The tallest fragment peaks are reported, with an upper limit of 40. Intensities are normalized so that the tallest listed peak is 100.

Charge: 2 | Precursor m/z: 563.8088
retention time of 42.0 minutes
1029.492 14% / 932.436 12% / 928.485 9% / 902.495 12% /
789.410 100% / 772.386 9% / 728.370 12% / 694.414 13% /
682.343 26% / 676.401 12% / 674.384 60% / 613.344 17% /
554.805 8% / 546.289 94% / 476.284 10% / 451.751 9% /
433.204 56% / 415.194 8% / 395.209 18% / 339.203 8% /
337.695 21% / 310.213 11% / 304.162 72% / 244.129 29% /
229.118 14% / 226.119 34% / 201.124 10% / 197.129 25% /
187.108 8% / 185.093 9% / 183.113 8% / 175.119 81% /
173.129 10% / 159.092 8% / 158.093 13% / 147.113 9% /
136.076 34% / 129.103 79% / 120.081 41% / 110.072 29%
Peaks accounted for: y1 +R 175.12; y2 +E 304.16; y3 +E 433.20; y4 +L 546.29; y5 +K 674.38; y5++ 337.70; y6 +D 789.41; y6++ 395.21; y7 +I 902.50; y7++ 451.75; b6 694.41; y1-NH3 158.09; y3-H2O 415.19; y6-NH3 772.39; b6-H2O 676.40; a2 197.13; a3 310.21; precursor-H2O++ 554.81; int. ID-CO 201.12; int. ID 229.12; int. DK 244.13
Top hit: [-17.0265]-QLIDKLEER (99%)
Formula: C49H83N13O17
Theoretical neutral mass: 1125.6030 Da
Cleavages seen: 7 of 8
Neutral mass: 1125.603 Da

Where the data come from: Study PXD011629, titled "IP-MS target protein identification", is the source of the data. Antibody cross-linked to CNBr-activated Sepharose 4B, pull-down from membrane or nuclear extracts; target band excised from Coomassie-stained SDS-PAGE, in-gel digested; LC-MS/MS on Q Exactive or LTQ Orbitrap Velos. Digestion was done with trypsin. Acquired with HCD fragmentation.